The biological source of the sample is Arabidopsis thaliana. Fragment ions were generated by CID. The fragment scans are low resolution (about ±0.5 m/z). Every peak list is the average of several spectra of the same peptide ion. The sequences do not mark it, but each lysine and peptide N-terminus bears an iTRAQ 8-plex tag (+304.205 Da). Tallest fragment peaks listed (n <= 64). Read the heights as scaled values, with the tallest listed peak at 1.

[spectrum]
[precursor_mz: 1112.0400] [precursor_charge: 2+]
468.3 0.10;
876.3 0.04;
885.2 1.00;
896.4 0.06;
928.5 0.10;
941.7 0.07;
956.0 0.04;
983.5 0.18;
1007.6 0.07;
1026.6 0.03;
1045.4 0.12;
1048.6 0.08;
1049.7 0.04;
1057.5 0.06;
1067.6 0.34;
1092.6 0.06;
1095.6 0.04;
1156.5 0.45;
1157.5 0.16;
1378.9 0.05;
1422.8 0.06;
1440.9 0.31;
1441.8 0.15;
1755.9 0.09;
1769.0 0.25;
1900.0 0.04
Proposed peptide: YFANQALQSIDNVMMSS, 0.90
Modifications: only the fixed ones; Share of listed intensity explained: 35%; Backbone bonds with an ion: 7 of 16
Labelled peaks: 468.3 -> b1; 896.4 -> y8; 928.5 -> b5; 983.5 -> y9; 1095.6 -> b7-NH3; 1422.8 -> b10-H2O; 1440.9 -> b10; 1441.8 -> b10 M+1; 1755.9 -> y16; 1769.0 -> b13; 1900.0 -> b14